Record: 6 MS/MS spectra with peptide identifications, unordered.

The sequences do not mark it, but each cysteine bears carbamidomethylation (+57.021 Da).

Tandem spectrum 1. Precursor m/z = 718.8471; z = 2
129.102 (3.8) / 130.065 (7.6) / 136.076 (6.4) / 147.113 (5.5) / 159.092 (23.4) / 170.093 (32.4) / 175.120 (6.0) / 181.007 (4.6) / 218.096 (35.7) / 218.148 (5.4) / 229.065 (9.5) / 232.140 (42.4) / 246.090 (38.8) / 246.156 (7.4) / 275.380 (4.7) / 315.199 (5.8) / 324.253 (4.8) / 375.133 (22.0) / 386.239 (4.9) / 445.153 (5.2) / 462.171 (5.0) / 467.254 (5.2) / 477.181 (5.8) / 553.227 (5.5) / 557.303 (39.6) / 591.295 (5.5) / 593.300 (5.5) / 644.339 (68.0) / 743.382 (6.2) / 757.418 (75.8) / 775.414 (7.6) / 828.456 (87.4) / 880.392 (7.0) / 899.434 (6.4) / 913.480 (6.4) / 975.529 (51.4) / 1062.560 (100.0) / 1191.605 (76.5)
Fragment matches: 175.12: y1, 232.14: y2, 557.30: y5, 644.34: y6, 757.42: y7, 828.46: y8, 975.53: y9, 1062.56: y10, 1191.61: y11, 246.09: b2, 375.13: b3, 462.17: b4, 880.39: b8, 229.07: b2-NH3, 218.10: a2
Top candidate: NMESFALSPLN[Deamidated]GR
How sure: secure, 98%
Modifications: deamidation on N11 | Monoisotopic mass: 1435.6766 Da | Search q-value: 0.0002 | Order not shown by the fragments: N1-M2, P9-N11

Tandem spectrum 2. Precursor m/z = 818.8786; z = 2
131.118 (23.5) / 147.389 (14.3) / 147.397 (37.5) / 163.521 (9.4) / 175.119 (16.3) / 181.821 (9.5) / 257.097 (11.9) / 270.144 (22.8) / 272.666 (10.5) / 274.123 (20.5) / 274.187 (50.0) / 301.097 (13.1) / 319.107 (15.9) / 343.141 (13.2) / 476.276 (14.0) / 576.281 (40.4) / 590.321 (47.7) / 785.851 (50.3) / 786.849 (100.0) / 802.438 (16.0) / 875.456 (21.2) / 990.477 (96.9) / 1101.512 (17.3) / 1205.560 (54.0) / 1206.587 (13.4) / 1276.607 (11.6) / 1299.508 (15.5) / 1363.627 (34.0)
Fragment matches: 476.28: y4, 590.32: y5, 875.46: y8, 990.48: y9, 1205.56: y11, 1276.61: y12, 1363.63: y13, 274.12: b2, 1101.51: y10-NH3, 343.14: b3-H2O, 301.10: int(CSA-H2O), 319.11: int(CSA)
Top candidate: ICSASQN[Deamidated]GDINTLDK
How sure: secure, 98%
Modifications: deamidation on N7 | Monoisotopic mass: 1635.7410 Da | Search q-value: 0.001 | Order not shown by the fragments: I1-C2, S5-Q6, G8-I10, T12-K15

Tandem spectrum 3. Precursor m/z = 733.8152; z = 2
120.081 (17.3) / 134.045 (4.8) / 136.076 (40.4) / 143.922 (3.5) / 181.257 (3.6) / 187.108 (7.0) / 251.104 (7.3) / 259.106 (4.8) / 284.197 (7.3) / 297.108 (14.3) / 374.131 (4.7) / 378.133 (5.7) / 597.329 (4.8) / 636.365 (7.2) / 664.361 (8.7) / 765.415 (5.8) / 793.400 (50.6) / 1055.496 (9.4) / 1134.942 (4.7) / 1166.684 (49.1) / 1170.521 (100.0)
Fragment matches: 134.05: y1, 297.11: y2, 664.36: b6, 793.40: b7, 1055.50: b9, 1170.52: b10, 636.37: a6, 120.08: F immonium, 136.08: Y immonium
Top candidate: RGFGFVEFDDYD
How sure: probable, 90%
Modifications: none | Monoisotopic mass: 1465.6150 Da | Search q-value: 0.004 | Order not shown by the fragments: R1-V6, F8-D9

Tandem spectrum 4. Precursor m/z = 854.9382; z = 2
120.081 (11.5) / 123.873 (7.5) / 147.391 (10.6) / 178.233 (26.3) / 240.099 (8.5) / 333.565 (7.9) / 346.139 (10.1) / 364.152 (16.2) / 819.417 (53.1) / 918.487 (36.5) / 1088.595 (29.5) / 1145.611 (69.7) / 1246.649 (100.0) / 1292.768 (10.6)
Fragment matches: 819.42: y7, 918.49: y8, 1088.60: y10, 1145.61: y11, 1246.65: y12, 364.15: b3, 346.14: b3-H2O, 120.08: F immonium
Top candidate: FTDVTGGLVSQQMLGR
How sure: probable, 90%
Modifications: none | Monoisotopic mass: 1707.8614 Da | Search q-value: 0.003 | Order not shown by the fragments: F1-D3, G7-L8, S10-R16

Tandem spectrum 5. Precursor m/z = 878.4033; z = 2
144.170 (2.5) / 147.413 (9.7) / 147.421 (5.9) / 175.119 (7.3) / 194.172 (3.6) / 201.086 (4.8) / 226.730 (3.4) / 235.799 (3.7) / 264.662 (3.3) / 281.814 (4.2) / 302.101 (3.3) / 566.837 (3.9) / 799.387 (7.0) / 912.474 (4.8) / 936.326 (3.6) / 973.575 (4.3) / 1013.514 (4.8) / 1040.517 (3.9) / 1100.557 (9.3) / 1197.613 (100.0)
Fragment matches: 175.12: y1, 799.39: y6, 912.47: y7, 1013.51: y8, 1100.56: y9, 1197.61: y10, 201.09: b2
Top candidate: AEGN[Deamidated]GEPSTLFCFAVR
How sure: probable, 90%
Modifications: deamidation on N4 | Monoisotopic mass: 1754.7934 Da | Order not shown by the fragments: A1-E2, G3-E6, F11-V15

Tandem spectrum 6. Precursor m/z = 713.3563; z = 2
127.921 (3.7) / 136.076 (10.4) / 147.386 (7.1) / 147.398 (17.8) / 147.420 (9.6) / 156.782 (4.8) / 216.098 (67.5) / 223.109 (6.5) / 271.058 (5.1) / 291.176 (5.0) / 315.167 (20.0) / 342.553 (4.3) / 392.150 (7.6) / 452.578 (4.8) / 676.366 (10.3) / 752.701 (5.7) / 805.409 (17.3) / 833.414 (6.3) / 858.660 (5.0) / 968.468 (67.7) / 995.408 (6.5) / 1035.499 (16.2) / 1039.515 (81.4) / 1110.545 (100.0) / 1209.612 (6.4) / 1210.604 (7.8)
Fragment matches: 676.37: y6, 805.41: y7, 968.47: y8, 1039.52: y9, 1110.55: y10, 1209.61: y11, 216.10: b2, 315.17: b3, 136.08: Y immonium
Top candidate: TNVAAYETAESIR selected as M+1
How sure: secure, 99%
Modifications: none | Monoisotopic mass: 1423.6943 Da | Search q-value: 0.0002 | Order not shown by the fragments: T1-N2, T8-R13

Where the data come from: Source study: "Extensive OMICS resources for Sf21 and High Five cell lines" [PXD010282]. Species in the dataset: Spodoptera frugiperda and Trichoplusia ni. enzyme=trypsin. These are deconvoluted peaks, so an ion of higher charge, the precursor included, can appear at its 1+ m/z.